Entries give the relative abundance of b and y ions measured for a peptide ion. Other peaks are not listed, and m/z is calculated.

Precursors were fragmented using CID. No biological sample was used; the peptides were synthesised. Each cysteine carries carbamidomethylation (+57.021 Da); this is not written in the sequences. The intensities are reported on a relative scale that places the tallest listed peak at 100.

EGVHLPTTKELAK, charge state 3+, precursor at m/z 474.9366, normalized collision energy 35
147.113 14 y1;
166.121 1 y3++;
187.071 8 b2;
212.103 1 b4++;
218.150 4 y2;
286.140 8 b3;
294.689 7 y5++;
317.171 5 b6++;
331.234 18 y3;
345.213 16 y6++;
367.695 1 b7++;
395.737 12 y7++;
418.219 14 b8++;
423.199 11 b4;
444.263 100 y8++;
460.277 34 y4;
500.806 84 y9++;
536.283 13 b5;
546.788 17 b10++;
569.335 88 y10++;
588.372 16 y5;
603.330 8 b11++;
618.869 9 y11++;
633.336 5 b6;
638.848 74 b12++;
647.380 21 y12++;
689.419 15 y6;
734.383 2 b7;
790.467 5 y7;
835.431 5 b8;
887.520 8 y8;
963.526 1 b9;
1000.604 1 y9;
1092.568 1 b10

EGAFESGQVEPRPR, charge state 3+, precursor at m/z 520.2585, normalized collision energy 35
175.119 1 y1;
187.071 1 b2;
214.640 1 y3++;
258.108 1 b3;
263.166 3 y4++;
272.172 1 y2;
327.688 7 y5++;
377.222 4 y6++;
405.177 1 b4;
428.273 1 y3;
441.251 2 y7++;
469.762 25 y8++;
513.278 100 y9++;
525.326 1 y4;
534.219 1 b5;
577.799 62 y10++;
621.251 1 b6;
644.302 1 b12++;
651.333 14 y11++;
654.368 1 y5;
678.273 1 b7;
686.852 3 y12++;
715.363 1 y13++;
753.437 1 y6;
806.332 1 b8;
881.495 1 y7;
905.400 1 b9;
1034.443 1 b10

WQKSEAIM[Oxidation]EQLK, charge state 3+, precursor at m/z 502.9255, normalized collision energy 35
147.113 2 y1;
222.124 1 b3++;
259.153 1 y4++;
260.197 5 y2;
315.145 12 b2;
330.161 2 b5++;
332.670 19 y5++;
365.680 7 b6++;
388.255 6 y3;
389.212 27 y6++;
422.222 14 b7++;
424.731 10 y7++;
443.240 2 b3;
489.252 1 y8++;
495.739 5 b8++;
517.298 29 y4;
530.272 2 b4;
532.768 12 y9++;
560.261 4 b9++;
596.816 76 y10++;
624.290 7 b10++;
659.315 5 b5;
660.845 39 y11++;
664.333 100 y5;
680.832 7 b11++;
730.352 22 b6;
777.417 13 y6;
843.436 5 b7;
848.455 5 y7;
977.497 1 y8;
990.471 1 b8;
1064.529 3 y9;
1119.514 1 b9